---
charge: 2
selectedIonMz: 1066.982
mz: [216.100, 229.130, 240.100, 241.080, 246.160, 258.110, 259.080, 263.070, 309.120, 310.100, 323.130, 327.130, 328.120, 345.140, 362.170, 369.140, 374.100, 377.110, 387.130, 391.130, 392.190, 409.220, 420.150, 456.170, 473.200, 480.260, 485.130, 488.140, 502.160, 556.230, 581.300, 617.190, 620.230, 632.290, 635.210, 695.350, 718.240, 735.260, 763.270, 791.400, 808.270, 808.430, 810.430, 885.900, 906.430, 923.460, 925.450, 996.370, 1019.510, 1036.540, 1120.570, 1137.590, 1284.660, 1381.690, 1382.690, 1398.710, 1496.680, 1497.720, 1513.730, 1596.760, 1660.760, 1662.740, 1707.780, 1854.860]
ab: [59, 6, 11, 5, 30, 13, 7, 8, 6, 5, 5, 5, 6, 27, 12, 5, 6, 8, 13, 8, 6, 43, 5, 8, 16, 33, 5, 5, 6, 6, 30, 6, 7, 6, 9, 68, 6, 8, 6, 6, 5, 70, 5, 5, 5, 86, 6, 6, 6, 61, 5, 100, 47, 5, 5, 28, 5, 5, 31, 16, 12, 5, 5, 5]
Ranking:
#1 SQEQM[Oxidation]DNFTLDINTAYAR | 99%
Calculated mass: 2131.9480 Da; Share of listed intensity explained: 86%; Bond coverage: 15 of 17; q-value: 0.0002; Species: Rattus norvegicus; Order taken from the database: S1-Q2, A17-R18
Fragment assignments: 1137.590 = y10, 923.460 = y8, 808.430 = y7, 695.350 = y6, 1036.540 = y9, 216.100 = b2, 1284.660 = y11, 409.220 = y3, 480.260 = y4, 1513.730 = y13, 246.160 = y2, 581.300 = y5, 1398.710 = y12, 345.140 = b3, 1596.760 = y14-CH4SO, 473.200 = b4, 258.110 = int QE, 1660.760 = y14, 240.100 = int QE-H2O, 263.070 = int M[Oxidation]D, 456.170 = b4-NH3, 377.110 = int M[Oxidation]DN, 391.130 = int QM[Oxidation]D, 735.260 = b6, 620.230 = b5, 718.240 = b6-NH3, 791.400 = y7-NH3, 229.130 = y2-NH3, 1019.510 = y9-NH3, 328.120 = b3-NH3, 996.370 = b8, 392.190 = y3-NH3, 906.430 = y8-NH3, 1120.570 = y10-NH3, 1496.680 = y13-NH3, 327.130 = b3-H2O, 1382.690 = y12-NH3 iso1, 1381.690 = y12-NH3, 885.900 = y15-H2O 2+

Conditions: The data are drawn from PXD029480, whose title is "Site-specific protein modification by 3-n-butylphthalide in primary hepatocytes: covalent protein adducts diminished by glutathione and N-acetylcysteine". The sample under study is from Rattus norvegicus. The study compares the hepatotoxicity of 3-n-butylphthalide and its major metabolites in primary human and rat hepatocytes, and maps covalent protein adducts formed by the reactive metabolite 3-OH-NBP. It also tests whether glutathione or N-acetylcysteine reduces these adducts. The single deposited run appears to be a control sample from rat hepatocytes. Protease used: trypsin. Mass spectrometer: Q Exactive HF-X.